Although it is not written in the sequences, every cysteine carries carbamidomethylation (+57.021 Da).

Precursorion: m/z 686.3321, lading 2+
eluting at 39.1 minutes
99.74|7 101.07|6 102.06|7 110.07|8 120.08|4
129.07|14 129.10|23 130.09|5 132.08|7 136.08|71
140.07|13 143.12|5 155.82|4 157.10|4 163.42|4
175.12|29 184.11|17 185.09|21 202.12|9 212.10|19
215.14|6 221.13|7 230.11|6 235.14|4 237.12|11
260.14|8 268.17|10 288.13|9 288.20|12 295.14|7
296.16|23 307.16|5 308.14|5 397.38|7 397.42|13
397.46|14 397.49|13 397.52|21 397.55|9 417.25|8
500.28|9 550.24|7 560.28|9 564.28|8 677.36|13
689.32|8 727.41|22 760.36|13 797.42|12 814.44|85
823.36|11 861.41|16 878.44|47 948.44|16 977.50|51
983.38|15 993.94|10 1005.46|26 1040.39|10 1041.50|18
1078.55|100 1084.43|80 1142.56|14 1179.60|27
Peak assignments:
175.12  y1 +R
288.20  y2 +L
417.25  y3 +E
564.28  y4 +M(+15.99)
677.36  y5 +I
878.44  y7 +SN
1041.50  y8 +Y
1142.56  y9 +T
230.11  b2 +QT
500.28  y4-CH4SO
727.41  y6-CH4SO
814.44  y7-CH4SO
861.41  y7-NH3
977.50  y8-CH4SO
1078.55  y9-CH4SO
1179.60  y10-CH4SO
212.10  b2-H2O
101.07  a1
202.12  a2
102.06  immonium E
136.08  immonium Y
Potential peptides:
1. QTTYSNIM(+15.99)ELR, 99%
Molecular formula: C57H94N16O21S; Calculated mass: 1370.6500 Da; Explained intensity: 52%; Backbone bonds with an ion: 8 of 10; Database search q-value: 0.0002
Probably co-isolated: TWTCCLCNTR, 2+, precursor 686.28. Ions: b2 288.13, y4 550.24, y6 823.36, y7 983.38, y8 1084.43

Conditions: Sampled organism(s): Schistosoma mansoni. Sample details: material: esophageal fragment of adult worm; time: adult, 45 days after mouse infection. Proteolytic enzyme: trypsin. Mass spectrometer: Q Exactive HF.